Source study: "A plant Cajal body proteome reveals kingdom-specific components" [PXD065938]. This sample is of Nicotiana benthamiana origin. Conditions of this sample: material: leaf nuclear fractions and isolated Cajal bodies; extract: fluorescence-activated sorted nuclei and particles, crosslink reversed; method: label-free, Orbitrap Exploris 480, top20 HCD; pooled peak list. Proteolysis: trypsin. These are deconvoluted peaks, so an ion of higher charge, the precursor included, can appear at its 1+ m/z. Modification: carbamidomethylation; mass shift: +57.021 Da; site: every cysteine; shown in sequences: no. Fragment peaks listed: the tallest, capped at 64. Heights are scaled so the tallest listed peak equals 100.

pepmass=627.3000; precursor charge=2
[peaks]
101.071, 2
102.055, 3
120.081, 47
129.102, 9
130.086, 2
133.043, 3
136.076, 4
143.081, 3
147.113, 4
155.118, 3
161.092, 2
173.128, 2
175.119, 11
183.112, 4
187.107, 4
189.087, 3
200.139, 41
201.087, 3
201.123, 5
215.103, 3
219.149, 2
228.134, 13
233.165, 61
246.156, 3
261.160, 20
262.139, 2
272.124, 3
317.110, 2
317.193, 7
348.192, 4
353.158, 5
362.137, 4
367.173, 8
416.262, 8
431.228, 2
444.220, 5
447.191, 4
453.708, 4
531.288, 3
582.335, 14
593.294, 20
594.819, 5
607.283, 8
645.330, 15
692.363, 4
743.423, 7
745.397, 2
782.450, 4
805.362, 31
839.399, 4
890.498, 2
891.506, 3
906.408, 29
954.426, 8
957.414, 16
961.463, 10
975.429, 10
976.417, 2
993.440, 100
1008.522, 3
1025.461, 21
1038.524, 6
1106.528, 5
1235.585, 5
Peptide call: FLSTCNDVAAR
Match confidence: firm, 99%
Alternatives: none in contention
Modifications: only the fixed ones | Formula: C52H84N16O18S | Calculated mass: 1252.5870 Da | Error: -1.3 ppm | Bond coverage: 10 of 10 | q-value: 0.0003 | Precursor neutral mass: 1252.585 Da
Annotation:
120.081: imm(F)
133.043: imm(C(cam))
143.081: internal AA
161.092: internal ST-CO
173.128: internal LS-CO
175.119: y1
183.112: internal LS-H2O
187.107: internal DV-CO
189.087: internal ST
201.123: internal LS
215.103: internal DV
233.165: a2
246.156: y2
261.160: b2
317.193: y3
348.192: b3
416.262: y4
431.228: b4-H2O
453.708: y8^2
531.288: y5
645.330: y6
805.362: y7
906.408: y8
975.429: y9-H2O
976.417: y9-NH3
993.440: y9
1106.528: y10